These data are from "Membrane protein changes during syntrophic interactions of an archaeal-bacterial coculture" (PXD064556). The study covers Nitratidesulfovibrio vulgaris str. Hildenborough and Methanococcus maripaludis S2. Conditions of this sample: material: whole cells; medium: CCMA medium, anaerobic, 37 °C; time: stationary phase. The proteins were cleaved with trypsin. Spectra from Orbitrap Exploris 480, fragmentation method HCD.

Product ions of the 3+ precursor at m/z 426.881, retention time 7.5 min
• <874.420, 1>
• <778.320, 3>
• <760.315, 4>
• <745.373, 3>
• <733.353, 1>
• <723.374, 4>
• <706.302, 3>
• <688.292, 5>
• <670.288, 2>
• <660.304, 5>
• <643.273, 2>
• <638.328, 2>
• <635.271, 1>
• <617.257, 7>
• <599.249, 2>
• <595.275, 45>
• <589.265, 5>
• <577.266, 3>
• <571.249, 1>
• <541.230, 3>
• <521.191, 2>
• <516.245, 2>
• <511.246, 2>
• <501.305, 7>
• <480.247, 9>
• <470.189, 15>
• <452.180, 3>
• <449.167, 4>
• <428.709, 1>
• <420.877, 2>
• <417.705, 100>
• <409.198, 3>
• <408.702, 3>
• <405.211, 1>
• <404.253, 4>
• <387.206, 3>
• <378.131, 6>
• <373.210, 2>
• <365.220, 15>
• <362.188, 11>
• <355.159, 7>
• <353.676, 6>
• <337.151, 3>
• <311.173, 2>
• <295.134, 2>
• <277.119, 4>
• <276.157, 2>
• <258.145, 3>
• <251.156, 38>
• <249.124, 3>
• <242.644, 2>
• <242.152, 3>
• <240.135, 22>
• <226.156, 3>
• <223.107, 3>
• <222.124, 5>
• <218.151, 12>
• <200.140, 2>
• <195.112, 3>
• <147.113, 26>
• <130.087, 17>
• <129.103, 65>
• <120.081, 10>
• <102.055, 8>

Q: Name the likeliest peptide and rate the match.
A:
* EKFEEDPKEK: 0.99

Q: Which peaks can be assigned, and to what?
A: {"a_1": 102.055, "imm(F)": 120.081, "y_1-H2O": 129.103, "y_1-NH3": 130.087, "y_1": 147.113, "b_2-H2O": 240.135, "y_4-H2O++": 242.152, "y_4-NH3++": 242.644, "y_4++": 251.156, "b_2": 258.145, "y_2": 276.157, "b_3-H2O": 387.206, "y_3": 404.253, "b_3": 405.211, "prec-H2O+++": 420.877, "y_7-H2O++": 428.709, "y_4": 501.305, "y_8++": 511.246, "b_4-H2O": 516.245, "FEED internal": 521.191, "y_6": 745.373, "b_6-H2O": 760.315, "b_6": 778.320, "y_7": 874.420}

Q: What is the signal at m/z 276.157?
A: For m/z 276.157, the assignment is y_2: the last 2 residues (EK), charge 1+.

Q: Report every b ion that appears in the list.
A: b2, b3 and b6.

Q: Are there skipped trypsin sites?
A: The enzyme failed to cut after K2 and K8, giving a count of 2.

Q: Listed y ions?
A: y1, y2, y3, y4, y6, y7 and y8.